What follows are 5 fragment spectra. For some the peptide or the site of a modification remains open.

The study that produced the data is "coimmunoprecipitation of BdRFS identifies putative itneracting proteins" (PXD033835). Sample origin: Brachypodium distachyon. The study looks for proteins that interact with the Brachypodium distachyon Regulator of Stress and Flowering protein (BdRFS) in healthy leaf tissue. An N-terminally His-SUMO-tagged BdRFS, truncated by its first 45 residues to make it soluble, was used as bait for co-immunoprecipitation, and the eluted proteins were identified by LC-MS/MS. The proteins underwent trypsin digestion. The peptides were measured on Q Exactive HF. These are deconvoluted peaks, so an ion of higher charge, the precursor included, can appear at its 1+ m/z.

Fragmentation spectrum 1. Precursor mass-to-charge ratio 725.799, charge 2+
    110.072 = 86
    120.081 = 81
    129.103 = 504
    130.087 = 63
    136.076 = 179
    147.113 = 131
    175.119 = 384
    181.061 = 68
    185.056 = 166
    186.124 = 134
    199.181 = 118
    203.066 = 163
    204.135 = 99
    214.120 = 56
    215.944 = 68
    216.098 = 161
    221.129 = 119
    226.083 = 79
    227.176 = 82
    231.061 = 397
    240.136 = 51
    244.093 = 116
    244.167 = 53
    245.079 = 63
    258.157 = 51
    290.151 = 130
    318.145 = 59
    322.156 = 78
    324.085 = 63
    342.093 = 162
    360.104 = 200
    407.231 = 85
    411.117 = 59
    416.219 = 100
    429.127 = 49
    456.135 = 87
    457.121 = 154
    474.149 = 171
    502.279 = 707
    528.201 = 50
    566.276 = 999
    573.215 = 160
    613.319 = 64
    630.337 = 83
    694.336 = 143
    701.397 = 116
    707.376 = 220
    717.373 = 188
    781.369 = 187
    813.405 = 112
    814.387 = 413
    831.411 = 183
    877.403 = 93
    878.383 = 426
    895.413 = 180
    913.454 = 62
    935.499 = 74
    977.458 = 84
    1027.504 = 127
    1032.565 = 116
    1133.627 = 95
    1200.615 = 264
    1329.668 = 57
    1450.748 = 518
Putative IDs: {"DDENVN(-nh3)SQPFM(ox)R": "moderate"}
Neutral mass: 1449.583 Da
Peak assignments:
    110.072 = 86 = ?
    120.081 = 81 = Imm-F
    129.103 = 504 = ?
    130.087 = 63 = ?
    136.076 = 179 = ?
    147.113 = 131 = ?
    175.119 = 384 = y1
    181.061 = 68 = ?
    185.056 = 166 = ?
    186.124 = 134 = ?
    199.181 = 118 = ?
    203.066 = 163 = a2
    204.135 = 99 = ?
    214.120 = 56 = ?
    215.944 = 68 = ?
    216.098 = 161 = ?
    221.129 = 119 = ?
    226.083 = 79 = ?
    227.176 = 82 = ?
    231.061 = 397 = b2
    240.136 = 51 = ?
    244.093 = 116 = ?
    244.167 = 53 = ?
    245.079 = 63 = ?
    258.157 = 51 = y2-CH4SO
    290.151 = 130 = ?
    318.145 = 59 = ?
    322.156 = 78 = y2
    324.085 = 63 = ?
    342.093 = 162 = b3-H2O
    360.104 = 200 = b3
    407.231 = 85 = ?
    411.117 = 59 = ?
    416.219 = 100 = ?
    429.127 = 49 = ?
    456.135 = 87 = b4-H2O
    457.121 = 154 = b4-NH3
    474.149 = 171 = b4
    502.279 = 707 = y4-CH4SO
    528.201 = 50 = ?
    566.276 = 999 = y4
    573.215 = 160 = b5
    613.319 = 64 = ?
    630.337 = 83 = y5-CH4SO
    694.336 = 143 = y5
    701.397 = 116 = ?
    707.376 = 220 = ?
    717.373 = 188 = y6-CH4SO
    781.369 = 187 = y6
    813.405 = 112 = ?
    814.387 = 413 = y7-CH4SO
    831.411 = 183 = ?
    877.403 = 93 = ?
    878.383 = 426 = y7
    895.413 = 180 = ?
    913.454 = 62 = y8-CH4SO
    935.499 = 74 = ?
    977.458 = 84 = y8
    1027.504 = 127 = y9-CH4SO
    1032.565 = 116 = ?
    1133.627 = 95 = ?
    1200.615 = 264 = ?
    1329.668 = 57 = ?
    1450.748 = 518 = ?

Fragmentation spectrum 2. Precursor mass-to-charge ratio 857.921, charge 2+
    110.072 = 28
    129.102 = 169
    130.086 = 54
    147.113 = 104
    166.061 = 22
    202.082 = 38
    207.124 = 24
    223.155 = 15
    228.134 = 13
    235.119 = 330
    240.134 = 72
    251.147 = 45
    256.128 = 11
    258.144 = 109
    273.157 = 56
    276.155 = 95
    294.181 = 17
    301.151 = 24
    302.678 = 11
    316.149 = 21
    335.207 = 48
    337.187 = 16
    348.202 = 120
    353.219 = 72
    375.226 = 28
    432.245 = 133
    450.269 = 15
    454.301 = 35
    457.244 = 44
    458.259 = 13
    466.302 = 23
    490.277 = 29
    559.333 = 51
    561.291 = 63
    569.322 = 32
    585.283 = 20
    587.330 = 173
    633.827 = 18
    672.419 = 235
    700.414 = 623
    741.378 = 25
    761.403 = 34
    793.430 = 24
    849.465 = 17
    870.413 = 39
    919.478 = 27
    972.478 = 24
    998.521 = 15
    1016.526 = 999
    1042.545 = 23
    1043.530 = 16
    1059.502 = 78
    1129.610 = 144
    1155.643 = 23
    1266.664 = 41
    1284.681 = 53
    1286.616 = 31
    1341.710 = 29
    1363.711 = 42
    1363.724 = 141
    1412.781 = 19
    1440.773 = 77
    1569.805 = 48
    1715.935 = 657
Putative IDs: {"SGGVQGGISN(deam)GETIYFK": "moderate"}
Neutral mass: 1713.827 Da
Peak assignments:
    110.072 = 28 = ?
    129.102 = 169 = y1-H2O
    130.086 = 54 = y1-NH3
    147.113 = 104 = y1
    166.061 = 22 = ?
    202.082 = 38 = b3
    207.124 = 24 = ?
    223.155 = 15 = ?
    228.134 = 13 = ?
    235.119 = 330 = ?
    240.134 = 72 = ?
    251.147 = 45 = ?
    256.128 = 11 = ?
    258.144 = 109 = ?
    273.157 = 56 = a4
    276.155 = 95 = ?
    294.181 = 17 = y2
    301.151 = 24 = b4
    302.678 = 11 = ?
    316.149 = 21 = ?
    335.207 = 48 = ?
    337.187 = 16 = ?
    348.202 = 120 = ?
    353.219 = 72 = ?
    375.226 = 28 = ?
    432.245 = 133 = ?
    450.269 = 15 = ?
    454.301 = 35 = ?
    457.244 = 44 = y3
    458.259 = 13 = ?
    466.302 = 23 = ?
    490.277 = 29 = ?
    559.333 = 51 = ?
    561.291 = 63 = ?
    569.322 = 32 = ?
    585.283 = 20 = ?
    587.330 = 173 = ?
    633.827 = 18 = ?
    672.419 = 235 = ?
    700.414 = 623 = ?
    741.378 = 25 = ?
    761.403 = 34 = ?
    793.430 = 24 = ?
    849.465 = 17 = ?
    870.413 = 39 = ?
    919.478 = 27 = ?
    972.478 = 24 = y8
    998.521 = 15 = ?
    1016.526 = 999 = ?
    1042.545 = 23 = ?
    1043.530 = 16 = ?
    1059.502 = 78 = y9
    1129.610 = 144 = ?
    1155.643 = 23 = ?
    1266.664 = 41 = ?
    1284.681 = 53 = ?
    1286.616 = 31 = y12
    1341.710 = 29 = ?
    1363.711 = 42 = ?
    1363.724 = 141 = ?
    1412.781 = 19 = ?
    1440.773 = 77 = ?
    1569.805 = 48 = ?
    1715.935 = 657 = ?

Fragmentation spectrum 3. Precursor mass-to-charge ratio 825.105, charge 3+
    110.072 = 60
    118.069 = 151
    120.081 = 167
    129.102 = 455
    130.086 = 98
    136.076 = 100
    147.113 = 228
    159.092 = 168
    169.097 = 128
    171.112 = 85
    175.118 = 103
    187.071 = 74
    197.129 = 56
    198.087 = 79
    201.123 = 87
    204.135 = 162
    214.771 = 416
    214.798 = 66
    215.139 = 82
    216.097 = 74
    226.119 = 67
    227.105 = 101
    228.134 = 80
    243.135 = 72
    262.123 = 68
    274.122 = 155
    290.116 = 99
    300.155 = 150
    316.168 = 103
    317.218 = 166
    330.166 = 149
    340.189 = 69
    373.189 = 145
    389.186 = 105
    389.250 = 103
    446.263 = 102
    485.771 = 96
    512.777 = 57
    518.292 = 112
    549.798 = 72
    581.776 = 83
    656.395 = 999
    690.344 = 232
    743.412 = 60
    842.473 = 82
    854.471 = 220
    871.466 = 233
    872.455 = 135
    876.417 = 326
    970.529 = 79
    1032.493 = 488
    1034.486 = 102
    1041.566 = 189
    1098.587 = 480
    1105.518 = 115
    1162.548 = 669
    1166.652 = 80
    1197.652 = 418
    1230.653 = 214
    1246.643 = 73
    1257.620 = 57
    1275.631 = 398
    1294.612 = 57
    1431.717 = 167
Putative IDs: {"GRLESLSQVAGVLGTQWGDEGKGK isolated at M+1": "high"}
Modifications: none; Taxon: Brachypodium distachyon; Neutral mass: 2472.293 Da (M+1 peak)
Peak assignments:
    110.072 = 60 = ?
    118.069 = 151 = ?
    120.081 = 167 = ?
    129.102 = 455 = y1-H2O
    130.086 = 98 = y1-NH3
    136.076 = 100 = ?
    147.113 = 228 = y1
    159.092 = 168 = Imm-W
    169.097 = 128 = ?
    171.112 = 85 = int VA
    175.118 = 103 = ?
    187.071 = 74 = int EG
    197.129 = 56 = ?
    198.087 = 79 = int SQ-H2O
    201.123 = 87 = int SL
    204.135 = 162 = y2
    214.771 = 416 = ?
    214.798 = 66 = ?
    215.139 = 82 = int LE-CO
    216.097 = 74 = int SQ
    226.119 = 67 = ?
    227.105 = 101 = ?
    228.134 = 80 = int QV
    243.135 = 72 = int LE
    262.123 = 68 = ?
    274.122 = 155 = ?
    290.116 = 99 = ?
    300.155 = 150 = ?
    316.168 = 103 = ?
    317.218 = 166 = ?
    330.166 = 149 = int LES
    340.189 = 69 = ?
    373.189 = 145 = ?
    389.186 = 105 = ?
    389.250 = 103 = y4
    446.263 = 102 = ?
    485.771 = 96 = b9^2
    512.777 = 57 = b10-NH3^2
    518.292 = 112 = y5
    549.798 = 72 = b11^2
    581.776 = 83 = y11^2
    656.395 = 999 = ?
    690.344 = 232 = y7
    743.412 = 60 = ?
    842.473 = 82 = ?
    854.471 = 220 = ?
    871.466 = 233 = b8
    872.455 = 135 = ?
    876.417 = 326 = y8
    970.529 = 79 = b9
    1032.493 = 488 = ?
    1034.486 = 102 = ?
    1041.566 = 189 = b10
    1098.587 = 480 = b11
    1105.518 = 115 = y10
    1162.548 = 669 = y11
    1166.652 = 80 = ?
    1197.652 = 418 = b12
    1230.653 = 214 = ?
    1246.643 = 73 = ?
    1257.620 = 57 = y12-H2O
    1275.631 = 398 = y12
    1294.612 = 57 = ?
    1431.717 = 167 = y14

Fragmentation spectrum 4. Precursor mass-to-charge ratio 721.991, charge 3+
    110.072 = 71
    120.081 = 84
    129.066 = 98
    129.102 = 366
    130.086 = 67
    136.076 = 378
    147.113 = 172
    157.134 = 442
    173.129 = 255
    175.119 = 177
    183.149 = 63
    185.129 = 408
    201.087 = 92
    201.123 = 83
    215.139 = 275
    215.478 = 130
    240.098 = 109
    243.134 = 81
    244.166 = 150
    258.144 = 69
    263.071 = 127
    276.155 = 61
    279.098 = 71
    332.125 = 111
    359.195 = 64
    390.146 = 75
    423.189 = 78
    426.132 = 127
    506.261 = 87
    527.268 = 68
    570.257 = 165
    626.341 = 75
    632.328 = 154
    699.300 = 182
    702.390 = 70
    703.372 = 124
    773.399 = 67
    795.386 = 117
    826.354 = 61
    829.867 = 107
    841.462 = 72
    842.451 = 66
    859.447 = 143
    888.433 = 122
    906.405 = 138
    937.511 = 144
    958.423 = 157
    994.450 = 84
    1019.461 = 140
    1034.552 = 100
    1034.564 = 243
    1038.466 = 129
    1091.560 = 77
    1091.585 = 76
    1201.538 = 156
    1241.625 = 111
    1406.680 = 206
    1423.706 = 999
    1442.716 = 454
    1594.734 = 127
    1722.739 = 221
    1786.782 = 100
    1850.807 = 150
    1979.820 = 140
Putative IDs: {"LAEQAERYEEM(ox)VEYMEK": "high"}
Modifications: oxidation on M11; Neutral mass: 2162.951 Da
Peak assignments:
    110.072 = 71 = ?
    120.081 = 84 = ?
    129.066 = 98 = ?
    129.102 = 366 = y1-H2O
    130.086 = 67 = y1-NH3
    136.076 = 378 = Imm-Y
    147.113 = 172 = y1
    157.134 = 442 = a2
    173.129 = 255 = ?
    175.119 = 177 = ?
    183.149 = 63 = ?
    185.129 = 408 = b2
    201.087 = 92 = ?
    201.123 = 83 = ?
    215.139 = 275 = ?
    215.478 = 130 = ?
    240.098 = 109 = ?
    243.134 = 81 = ?
    244.166 = 150 = ?
    258.144 = 69 = y2-H2O
    263.071 = 127 = ?
    276.155 = 61 = y2
    279.098 = 71 = ?
    332.125 = 111 = ?
    359.195 = 64 = ?
    390.146 = 75 = ?
    423.189 = 78 = ?
    426.132 = 127 = ?
    506.261 = 87 = ?
    527.268 = 68 = ?
    570.257 = 165 = y4
    626.341 = 75 = ?
    632.328 = 154 = ?
    699.300 = 182 = y5
    702.390 = 70 = ?
    703.372 = 124 = ?
    773.399 = 67 = ?
    795.386 = 117 = ?
    826.354 = 61 = y12^2
    829.867 = 107 = ?
    841.462 = 72 = ?
    842.451 = 66 = ?
    859.447 = 143 = ?
    888.433 = 122 = ?
    906.405 = 138 = ?
    937.511 = 144 = ?
    958.423 = 157 = ?
    994.450 = 84 = ?
    1019.461 = 140 = ?
    1034.552 = 100 = ?
    1034.564 = 243 = ?
    1038.466 = 129 = ?
    1091.560 = 77 = ?
    1091.585 = 76 = ?
    1201.538 = 156 = b10-H2O
    1241.625 = 111 = ?
    1406.680 = 206 = ?
    1423.706 = 999 = ?
    1442.716 = 454 = ?
    1594.734 = 127 = ?
    1722.739 = 221 = y13
    1786.782 = 100 = ?
    1850.807 = 150 = y14
    1979.820 = 140 = y15

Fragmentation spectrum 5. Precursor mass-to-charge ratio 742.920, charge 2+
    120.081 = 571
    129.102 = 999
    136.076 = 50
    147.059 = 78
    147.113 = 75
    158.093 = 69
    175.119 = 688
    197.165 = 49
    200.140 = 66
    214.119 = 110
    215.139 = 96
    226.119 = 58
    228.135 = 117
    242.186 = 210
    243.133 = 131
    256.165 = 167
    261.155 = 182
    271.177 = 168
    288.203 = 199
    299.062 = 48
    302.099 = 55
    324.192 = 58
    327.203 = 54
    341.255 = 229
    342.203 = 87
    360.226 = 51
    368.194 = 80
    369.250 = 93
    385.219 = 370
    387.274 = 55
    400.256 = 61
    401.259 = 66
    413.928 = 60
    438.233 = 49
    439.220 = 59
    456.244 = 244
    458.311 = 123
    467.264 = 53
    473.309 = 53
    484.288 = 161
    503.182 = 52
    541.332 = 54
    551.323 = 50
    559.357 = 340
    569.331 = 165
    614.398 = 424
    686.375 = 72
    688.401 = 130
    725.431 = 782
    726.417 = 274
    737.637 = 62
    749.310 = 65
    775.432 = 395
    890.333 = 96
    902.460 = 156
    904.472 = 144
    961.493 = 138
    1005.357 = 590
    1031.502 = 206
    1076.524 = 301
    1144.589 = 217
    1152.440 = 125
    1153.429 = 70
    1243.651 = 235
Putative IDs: {"IKVLQ(deam)AQDDLVNK": "high"}
Modifications: deamidation on Q5; Taxon: Brachypodium distachyon; Neutral mass: 1483.825 Da
Peak assignments:
    120.081 = 571 = ?
    129.102 = 999 = y1-H2O
    136.076 = 50 = ?
    147.059 = 78 = ?
    147.113 = 75 = y1
    158.093 = 69 = ?
    175.119 = 688 = ?
    197.165 = 49 = ?
    200.140 = 66 = ?
    214.119 = 110 = ?
    215.139 = 96 = ?
    226.119 = 58 = ?
    228.135 = 117 = ?
    242.186 = 210 = b2
    243.133 = 131 = ?
    256.165 = 167 = ?
    261.155 = 182 = y2
    271.177 = 168 = ?
    288.203 = 199 = ?
    299.062 = 48 = ?
    302.099 = 55 = ?
    324.192 = 58 = ?
    327.203 = 54 = ?
    341.255 = 229 = b3
    342.203 = 87 = ?
    360.226 = 51 = y3
    368.194 = 80 = ?
    369.250 = 93 = ?
    385.219 = 370 = ?
    387.274 = 55 = ?
    400.256 = 61 = ?
    401.259 = 66 = ?
    413.928 = 60 = ?
    438.233 = 49 = ?
    439.220 = 59 = ?
    456.244 = 244 = ?
    458.311 = 123 = ?
    467.264 = 53 = ?
    473.309 = 53 = y4
    484.288 = 161 = ?
    503.182 = 52 = ?
    541.332 = 54 = ?
    551.323 = 50 = ?
    559.357 = 340 = ?
    569.331 = 165 = ?
    614.398 = 424 = ?
    686.375 = 72 = y12^2
    688.401 = 130 = ?
    725.431 = 782 = ?
    726.417 = 274 = ?
    737.637 = 62 = ?
    749.310 = 65 = ?
    775.432 = 395 = ?
    890.333 = 96 = ?
    902.460 = 156 = y8
    904.472 = 144 = ?
    961.493 = 138 = ?
    1005.357 = 590 = ?
    1031.502 = 206 = y9
    1076.524 = 301 = ?
    1144.589 = 217 = y10
    1152.440 = 125 = ?
    1153.429 = 70 = ?
    1243.651 = 235 = y11